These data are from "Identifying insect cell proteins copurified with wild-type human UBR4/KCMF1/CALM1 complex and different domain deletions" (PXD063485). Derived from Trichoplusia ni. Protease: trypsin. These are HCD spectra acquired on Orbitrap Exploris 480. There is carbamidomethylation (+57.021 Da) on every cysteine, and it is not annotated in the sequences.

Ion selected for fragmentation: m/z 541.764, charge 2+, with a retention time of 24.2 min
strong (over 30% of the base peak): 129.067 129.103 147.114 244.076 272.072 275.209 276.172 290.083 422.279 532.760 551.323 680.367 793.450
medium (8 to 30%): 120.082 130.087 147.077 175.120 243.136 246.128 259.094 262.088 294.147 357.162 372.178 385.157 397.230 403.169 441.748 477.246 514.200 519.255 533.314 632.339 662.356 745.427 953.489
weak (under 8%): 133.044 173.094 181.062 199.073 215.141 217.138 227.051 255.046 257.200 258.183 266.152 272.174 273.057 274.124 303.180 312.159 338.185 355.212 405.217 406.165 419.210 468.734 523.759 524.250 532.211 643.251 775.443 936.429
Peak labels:
147.114,y1 +K
275.209,y2 +K
422.279,y3 +F
551.323,y4 +E
680.367,y5 +E
793.450,y6 +L
397.230,y6²⁺
953.489,y7 +C
477.246,y7²⁺
290.083,b2 +EC
403.169,b3 +L
532.211,b4 +E
936.429,b7 +EFK
129.103,y1-H2O
130.087,y1-NH3
257.200,y2-H2O
258.183,y2-NH3
533.314,y4-H2O
662.356,y5-H2O
775.443,y6-H2O
468.734,y7-NH3²⁺
272.072,b2-H2O
385.157,b3-H2O
514.200,b4-H2O
643.251,b5-H2O
262.088,a2
532.760,parent-H2O²⁺
215.141,internal LE-CO
243.136,internal LE
246.128,internal CL-CO
259.094,internal EE
274.124,internal CL
276.172,internal FK
372.178,internal LEE
405.217,internal EFK
406.165,internal EEF
120.082,imm F
133.044,imm C(cam)
Proposed sequence: ECLEEFKK 99%
Theoretical neutral mass: 1081.5114 Da
Intensity explained: 73%
Bonds covered: 7 of 7